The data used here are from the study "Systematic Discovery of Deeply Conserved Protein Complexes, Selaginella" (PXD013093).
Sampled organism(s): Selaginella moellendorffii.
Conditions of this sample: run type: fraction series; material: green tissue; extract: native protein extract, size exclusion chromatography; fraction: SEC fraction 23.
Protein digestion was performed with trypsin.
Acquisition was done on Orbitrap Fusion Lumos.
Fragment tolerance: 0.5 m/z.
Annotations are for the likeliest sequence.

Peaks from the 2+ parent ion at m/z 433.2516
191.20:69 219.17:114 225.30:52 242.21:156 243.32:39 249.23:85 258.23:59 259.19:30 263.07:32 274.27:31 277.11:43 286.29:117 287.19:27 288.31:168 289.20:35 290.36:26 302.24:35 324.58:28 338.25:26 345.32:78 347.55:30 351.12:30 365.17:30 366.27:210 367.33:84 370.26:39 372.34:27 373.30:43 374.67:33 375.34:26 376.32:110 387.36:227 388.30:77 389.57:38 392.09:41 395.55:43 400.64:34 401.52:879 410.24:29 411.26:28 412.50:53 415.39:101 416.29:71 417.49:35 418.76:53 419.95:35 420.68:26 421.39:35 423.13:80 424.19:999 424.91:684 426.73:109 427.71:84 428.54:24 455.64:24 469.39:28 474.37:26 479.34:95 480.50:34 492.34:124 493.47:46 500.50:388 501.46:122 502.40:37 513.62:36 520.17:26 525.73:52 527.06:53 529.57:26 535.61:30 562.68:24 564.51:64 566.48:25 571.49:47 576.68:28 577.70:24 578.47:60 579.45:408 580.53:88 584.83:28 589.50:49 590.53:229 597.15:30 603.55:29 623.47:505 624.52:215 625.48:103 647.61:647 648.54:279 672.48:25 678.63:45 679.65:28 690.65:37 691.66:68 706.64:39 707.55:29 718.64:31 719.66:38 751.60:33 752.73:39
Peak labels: y2 at 288.31, y3 at 387.36, y4 at 500.50, y5 at 647.61, y6 at 718.64, b2 at 219.17, b3 at 366.27, b4 at 479.34, b5 at 578.47, a2 at 191.20, a3 at 338.25, precursor-18^2 at 424.19, y3 isotope at 388.30, b4 isotope at 480.50, y4 isotope at 501.46, y5 isotope at 648.54
Likeliest peptide: M[+15.9949]AFLVLR
Match confidence: 0.98
PTMs: oxidation on M1; Formula: C40H68N10O9S; Calculated mass: 864.4891 Da; Precursor error: -0.6 ppm; Share of listed intensity explained: 35%; Cleavages seen: 5 of 6; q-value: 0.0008